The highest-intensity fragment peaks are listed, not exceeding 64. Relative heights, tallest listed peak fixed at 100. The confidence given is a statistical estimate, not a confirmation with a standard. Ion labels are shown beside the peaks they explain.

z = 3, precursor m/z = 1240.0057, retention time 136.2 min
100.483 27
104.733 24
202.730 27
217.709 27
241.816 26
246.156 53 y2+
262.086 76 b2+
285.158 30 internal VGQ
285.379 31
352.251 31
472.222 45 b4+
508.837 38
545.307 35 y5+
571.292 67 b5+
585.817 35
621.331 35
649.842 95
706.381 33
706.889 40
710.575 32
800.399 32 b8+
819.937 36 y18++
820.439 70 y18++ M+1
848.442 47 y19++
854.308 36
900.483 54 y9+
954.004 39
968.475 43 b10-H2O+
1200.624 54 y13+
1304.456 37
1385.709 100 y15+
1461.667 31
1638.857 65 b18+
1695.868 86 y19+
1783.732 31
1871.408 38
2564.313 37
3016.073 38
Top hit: M[Oxidation]NPLVSAASVIAAGLAVGLASIGPGVGQGTAAGQAVEGIAR
Est. probability: 90%
Modifications: oxidation on M1
Calculated monoisotopic mass: 3716.9883 Da
Error: +1.9 ppm
Intensity explained: 53%
Neutral mass: 3716.995 Da

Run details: Experimental condition: organism: Arabidopsis thaliana; strain: Col-0; material: purified chloroplasts from rosette leaves; time: about 9 weeks after sowing; medium: potting mix, short day (10 h light); extract: PreOmics iST lysis, S-trap tryptic digest. The peptides come from proteins digested with trypsin. Fragmentation: HCD; instrument: Q Exactive HF.